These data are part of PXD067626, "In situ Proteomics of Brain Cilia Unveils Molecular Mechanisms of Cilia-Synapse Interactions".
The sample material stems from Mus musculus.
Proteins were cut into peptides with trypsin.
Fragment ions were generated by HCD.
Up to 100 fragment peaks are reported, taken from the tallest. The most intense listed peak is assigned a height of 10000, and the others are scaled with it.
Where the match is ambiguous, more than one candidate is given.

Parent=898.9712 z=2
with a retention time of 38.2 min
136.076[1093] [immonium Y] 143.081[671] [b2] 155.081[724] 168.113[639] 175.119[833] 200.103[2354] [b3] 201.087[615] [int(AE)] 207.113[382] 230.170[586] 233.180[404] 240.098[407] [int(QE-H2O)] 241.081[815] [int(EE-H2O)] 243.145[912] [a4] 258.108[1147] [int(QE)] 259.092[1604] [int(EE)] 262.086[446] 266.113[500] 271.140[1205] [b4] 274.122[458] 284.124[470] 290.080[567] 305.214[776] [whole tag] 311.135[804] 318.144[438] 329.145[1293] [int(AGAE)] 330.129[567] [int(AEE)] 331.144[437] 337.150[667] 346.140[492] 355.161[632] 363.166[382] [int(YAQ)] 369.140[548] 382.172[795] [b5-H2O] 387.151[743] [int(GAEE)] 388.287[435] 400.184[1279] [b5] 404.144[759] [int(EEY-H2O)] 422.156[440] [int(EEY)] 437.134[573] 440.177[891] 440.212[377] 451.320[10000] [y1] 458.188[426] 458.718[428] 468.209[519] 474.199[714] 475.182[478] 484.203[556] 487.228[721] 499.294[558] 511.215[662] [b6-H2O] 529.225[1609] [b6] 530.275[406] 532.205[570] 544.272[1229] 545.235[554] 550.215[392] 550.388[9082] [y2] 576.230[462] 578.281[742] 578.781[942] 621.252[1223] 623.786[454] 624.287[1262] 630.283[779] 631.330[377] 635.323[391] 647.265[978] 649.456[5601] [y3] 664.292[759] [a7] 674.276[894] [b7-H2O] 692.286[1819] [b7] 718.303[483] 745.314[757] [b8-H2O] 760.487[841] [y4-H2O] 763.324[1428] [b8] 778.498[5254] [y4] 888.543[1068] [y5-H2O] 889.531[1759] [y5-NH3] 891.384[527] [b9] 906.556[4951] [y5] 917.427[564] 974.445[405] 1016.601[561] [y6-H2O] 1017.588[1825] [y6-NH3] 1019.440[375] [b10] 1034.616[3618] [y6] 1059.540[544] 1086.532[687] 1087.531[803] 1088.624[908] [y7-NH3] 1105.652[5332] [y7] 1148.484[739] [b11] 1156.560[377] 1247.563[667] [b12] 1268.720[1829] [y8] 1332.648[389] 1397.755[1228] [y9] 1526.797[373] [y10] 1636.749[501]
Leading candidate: AAGAEEYAQQEVVK[TMTpro]
Probability correct: 99%
Formula: C72[13C]7H126N18[15N]2O27; Calculated monoisotopic mass: 1795.9277 Da; Error: +0.1 ppm; Matched intensity: 72%; From protein: 2',3'-cyclic-nucleotide 3'-phosphodiesterase (Cnp, P16330); Residues: 261-274; Neutral mass: 1795.928 Da; Order not fixed by the main ion series: none